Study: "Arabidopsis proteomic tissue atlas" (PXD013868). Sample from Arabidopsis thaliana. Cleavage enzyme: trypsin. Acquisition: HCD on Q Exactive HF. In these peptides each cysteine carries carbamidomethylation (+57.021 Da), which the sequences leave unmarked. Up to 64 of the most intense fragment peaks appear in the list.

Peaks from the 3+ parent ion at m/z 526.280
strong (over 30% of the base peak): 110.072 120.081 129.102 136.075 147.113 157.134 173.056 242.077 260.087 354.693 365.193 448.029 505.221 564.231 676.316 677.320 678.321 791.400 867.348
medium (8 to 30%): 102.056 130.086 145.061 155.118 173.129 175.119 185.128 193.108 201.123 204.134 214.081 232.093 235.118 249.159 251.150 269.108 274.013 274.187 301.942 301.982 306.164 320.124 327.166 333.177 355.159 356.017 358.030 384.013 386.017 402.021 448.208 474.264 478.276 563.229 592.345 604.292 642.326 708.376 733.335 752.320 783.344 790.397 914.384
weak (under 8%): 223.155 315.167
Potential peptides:
* INHIYIDPHNVNK, secure, 99%
Formula: C71H109N21O20
Monoisotopic mass: 1575.8158 Da
Bond coverage: 6 of 12
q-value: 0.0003
Protein's organism: Arabidopsis thaliana
Order taken from the database: I1-H3, Y5-D7, N10-N12
Ions assigned:
y1: 147.113
y4: 474.264
y5 2+: 306.164
y6: 708.376
y6 2+: 354.693
b3: 365.193
b4: 478.276
y1-H2O: 129.102
y1-NH3: 130.086
immonium H: 110.072
immonium Y: 136.075
Likely co-fragmented peptide: DGSILDDEGK [z=2] - b2 173.056, y2 204.134, b3 260.087, y3 333.177, y5 563.229, y6 676.316